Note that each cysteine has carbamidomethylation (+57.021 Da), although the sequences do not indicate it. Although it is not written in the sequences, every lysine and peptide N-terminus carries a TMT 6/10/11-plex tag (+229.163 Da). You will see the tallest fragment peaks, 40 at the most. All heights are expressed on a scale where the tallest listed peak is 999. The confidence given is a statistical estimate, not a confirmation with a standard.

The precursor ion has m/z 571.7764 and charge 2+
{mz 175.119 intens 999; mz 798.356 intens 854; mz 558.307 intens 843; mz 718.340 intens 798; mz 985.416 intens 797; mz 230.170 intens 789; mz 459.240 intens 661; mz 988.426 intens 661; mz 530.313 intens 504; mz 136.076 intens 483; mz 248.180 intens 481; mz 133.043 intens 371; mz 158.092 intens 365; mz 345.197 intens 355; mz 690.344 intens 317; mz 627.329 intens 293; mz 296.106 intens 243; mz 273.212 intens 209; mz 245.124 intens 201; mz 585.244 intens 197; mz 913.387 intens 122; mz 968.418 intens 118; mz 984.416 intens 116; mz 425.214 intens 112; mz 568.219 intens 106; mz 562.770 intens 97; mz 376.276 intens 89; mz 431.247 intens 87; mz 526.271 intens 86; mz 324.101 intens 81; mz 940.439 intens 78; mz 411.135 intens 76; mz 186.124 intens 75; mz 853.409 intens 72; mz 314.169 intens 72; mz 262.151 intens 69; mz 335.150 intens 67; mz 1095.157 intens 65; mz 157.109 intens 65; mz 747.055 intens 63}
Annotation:
m/z 133.043: immonium C(cam)
m/z 136.076: immonium Y
m/z 157.109: y1-H2O
m/z 158.092: y1-NH3
m/z 175.119: y1
m/z 230.170: intact tag
m/z 245.124: y2-NH3
m/z 262.151: y2
m/z 296.106: CY-CO internal
m/z 324.101: CY internal
m/z 345.197: b1
m/z 411.135: CYS internal
m/z 425.214: y3
m/z 431.247: a2
m/z 459.240: b2
m/z 530.313: a3
m/z 558.307: b3
m/z 562.770: precursor-H2O²⁺
m/z 568.219: y4-NH3
m/z 585.244: y4
m/z 690.344: a4
m/z 718.340: b4
m/z 798.356: y6
Peptide matches:
1. DNVCYSR	high, 99%
PTMs: only the fixed ones
Formula: C44[13C]4H76N13[15N]O16S
Monoisotopic mass: 1141.5389 Da
Cleavages seen: 6 of 6
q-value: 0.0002
Organism: Homo sapiens
Observed mass: 1141.538 Da
Stretches of unproven order: none

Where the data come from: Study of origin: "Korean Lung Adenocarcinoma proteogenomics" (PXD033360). Species: Homo sapiens. Conditions of this sample: material: lung tissue; clinical group: never-smoker lung adenocarcinoma without EGFR or ALK alteration; extract: tryptic peptides, high-pH reversed-phase fraction, global proteome; fraction: 16. The proteins were cleaved with trypsin. The fragmentation method was HCD, and the measurements were made on Q Exactive.